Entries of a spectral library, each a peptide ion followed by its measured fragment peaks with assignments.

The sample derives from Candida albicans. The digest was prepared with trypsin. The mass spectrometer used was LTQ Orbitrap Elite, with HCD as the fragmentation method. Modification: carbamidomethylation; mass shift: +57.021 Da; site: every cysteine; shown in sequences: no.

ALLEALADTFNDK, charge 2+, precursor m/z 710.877
BEGIN PEAKS
101.072	14
102.056	12 = imm E
104.054	12
110.072	35
120.082	75 = imm F
129.067	11
129.103	24 = y1-H2O
130.087	10 = y1-NH3
136.076	20
147.114	20 = y1
155.082	10
157.135	81 = a2
159.077	10
173.130	13
175.120	20
185.130	100 = b2
185.166	30
199.182	21 = internal LL-CO
200.104	10
201.089	16 = internal EA
201.123	12
209.105	20
213.161	20
215.140	32 = internal LE-CO
217.138	28
221.129	10
227.177	13 = internal LL
233.166	19
240.136	26
243.135	50 = internal LE
245.133	13
253.192	10
256.167	10 = internal ALA
258.147	12
261.161	9
262.141	11 = y2
288.204	11
298.214	20 = b3
314.173	39 = internal LEA
359.158	12 = y3-NH3
376.184	28 = y3
385.211	17 = internal EALA
427.260	11 = b4
474.271	16
498.296	11 = b5
523.255	20 = y4
624.302	30 = y5
739.331	26 = y6
752.362	13
762.417	10
810.367	48 = y7
849.447	24
865.453	10
923.451	30 = y8
977.505	20
994.490	44 = y9
996.513	12
1002.507	10
1073.541	11
1105.523	8 = y10-H2O
1109.613	8
1123.533	24 = y10
1212.610	14
1236.620	11 = y11
END PEAKS
ID confidence: firm

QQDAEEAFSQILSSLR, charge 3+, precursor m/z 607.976
BEGIN PEAKS
101.072	8 = a1
102.056	11 = imm E
103.055	4
105.067	4
110.073	4
120.082	100 = imm F
129.067	5
129.103	7
130.087	4
136.077	12
147.114	6
157.135	3
158.094	4 = y1-NH3
159.093	6
169.135	2
173.094	2 = internal AE-CO
173.130	8 = internal LS-CO
175.120	14 = y1
183.114	3 = internal LS-H2O
183.150	3
185.166	3
187.072	3 = internal DA
191.119	8 = internal AF-CO
197.130	4
199.182	4 = internal IL-CO
201.088	6 = internal AE
201.125	10 = internal LS
215.141	3
216.099	12 = internal SQ
219.115	4 = internal AF
227.177	3 = internal IL
228.136	3
229.119	4
235.110	3 = internal FS
240.099	6 = b2-NH3
254.152	3
257.126	3 = b2
259.094	3 = internal EE
270.146	3
271.178	4 = y2-NH3
288.206	3 = y2
316.117	3 = internal DAE
330.133	3 = internal AEE
355.126	9 = b3-NH3
375.238	6 = y3
426.164	7 = b4-NH3
440.231	3
462.270	27 = y4
554.221	3 = b5-H2O
555.206	4 = b5-NH3
572.236	4 = b5
575.356	44 = y5
683.267	5 = b6-H2O
684.255	4 = b6-NH3
688.441	22 = y6
701.280	7 = b6
754.307	8 = b7-H2O
755.299	5
772.316	11 = b7
799.473	4 = y7-NH3
816.496	8 = y7
886.504	3 = y8-NH3
903.532	11 = y8
1050.606	3 = y9
END PEAKS
ID confidence: firm

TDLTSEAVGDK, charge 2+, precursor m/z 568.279
BEGIN PEAKS
101.072	8
102.056	15 = imm E
110.072	18
120.082	56
122.072	8
129.067	21
129.103	62 = y1-H2O
130.087	35 = y1-NH3
133.044	9
136.076	45
145.098	11
147.114	55 = y1
148.076	12
155.082	13
157.134	7
171.077	45
173.057	7 = internal GD
175.120	41
187.145	18 = internal LT-CO
189.088	52 = a2
197.129	7 = internal LT-H2O
201.124	16
215.140	14 = internal LT
217.083	100 = b2
233.166	12
260.198	7
261.161	15
262.141	10 = y2
272.173	9
283.145	6
284.162	9
288.120	14 = internal SEA
294.182	20
306.161	15
307.142	9
311.140	8
312.156	8 = b3-H2O
319.163	48 = y3
330.169	14 = b3
389.169	12 = internal TSEA
413.209	7 = b4-H2O
416.227	11
418.232	29 = y4
457.228	11
484.199	7
485.257	9
489.270	23 = y5
547.302	18
618.314	12 = y6
628.308	11
629.313	15
635.403	8
705.345	52 = y7
731.299	35
806.393	68 = y8
816.388	30
844.389	34
913.443	8
919.478	32 = y9
935.511	12
963.471	12
969.499	12
991.455	9
1034.506	7 = y10
END PEAKS
ID confidence: firm

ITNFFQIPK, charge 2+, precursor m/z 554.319
BEGIN PEAKS
101.072	16 = imm Q
102.056	9
104.054	7
110.072	34
120.082	100 = imm F
129.067	8
129.103	64 = y1-H2O
130.066	14
130.087	19 = y1-NH3
132.082	10
136.077	61
142.123	20
144.082	42
147.114	32 = y1
156.078	9
157.098	13
157.134	21
159.093	25
159.113	9
169.134	17
170.061	8
171.092	10
173.130	23
175.120	28
183.114	10
183.150	19
185.093	10
185.129	10
186.088	10
187.145	39 = a2
197.129	11 = b2-H2O
199.182	36
200.142	8
201.125	30
207.114	42
211.145	11
215.140	19 = b2
216.099	15
226.156	11 = y2-H2O
227.177	24
228.136	7
231.117	8
234.125	20
244.167	51 = y2
262.120	20
263.143	13
272.178	12
276.136	14
289.163	39
357.252	9 = y3
409.188	11 = internal NFF
423.205	14 = internal FFQ
472.327	11
537.245	12 = internal NFFQ
632.384	10 = y5
651.345	11
670.332	12
775.435	35
779.435	9
783.421	7
862.449	19
888.520	34
893.493	12 = y7
994.548	8 = y8
END PEAKS
ID confidence: firm

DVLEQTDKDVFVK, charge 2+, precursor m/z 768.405
BEGIN PEAKS
101.072	13 = imm Q
102.056	13 = imm E
110.072	20
120.082	89 = imm F
129.103	58 = y1-H2O
130.087	43 = y1-NH3
136.077	21
147.114	81 = y1
159.093	8
171.114	13
175.120	8
187.109	99 = a2
197.130	9
201.125	24
215.104	100 = b2
215.138	27 = internal LE-CO
226.120	8
229.120	30
233.166	11
234.146	12
243.135	29 = internal LE
245.078	9
246.183	26 = y2
247.145	11 = internal VF
249.125	15
286.142	13
293.115	15
327.132	8
328.189	28 = b3
344.148	62
373.210	11
385.209	11
393.252	13 = y3
397.172	8
415.179	13
424.155	12
441.176	10
444.246	8
457.230	12 = b4
489.273	8
492.323	20 = y4
514.255	20
554.259	10
571.241	9
661.358	16 = y11++
683.341	9
700.368	57
735.446	10 = y6
770.375	33
805.409	8
814.408	28
833.402	14
927.495	33
951.517	20 = y8
991.479	13
1026.569	26
1044.496	22 = b9
1062.554	12 = y9-NH3
1079.576	17 = y9
1080.563	8
1097.602	24
1143.561	14 = b10
1208.629	20 = y10
1311.668	8
END PEAKS
ID confidence: firm

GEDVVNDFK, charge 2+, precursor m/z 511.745
BEGIN PEAKS
101.072	7
102.056	31 = imm E
110.072	30
116.071	7
119.050	5
120.082	36 = imm F
124.040	10
127.087	18
129.067	9
129.103	100 = y1-H2O
130.087	21 = y1-NH3
136.077	89
141.067	43
141.103	6
147.077	5
147.114	35 = y1
155.082	21
157.062	7
158.093	7
159.077	57 = a2
173.130	7
175.072	7
175.091	5
175.120	35
187.072	40 = b2
187.109	24
197.130	25
201.125	13
215.104	11
215.140	18
225.123	6
230.079	8
240.172	8
242.188	6
243.134	7
244.167	18
246.183	15
249.161	5
256.130	9
268.167	34
288.205	29
294.183	29 = y2
302.100	27 = b3
329.147	13 = internal VND
339.241	21
367.237	10
373.222	6
409.211	8 = y3
514.281	5
514.373	13
523.254	18 = y4
622.323	24 = y5
632.322	6
633.323	13
659.351	6
706.342	5
721.394	7 = y6
745.403	6
746.411	11
770.431	7
780.357	21
819.417	6
836.419	15 = y7
999.494	6
END PEAKS
ID confidence: firm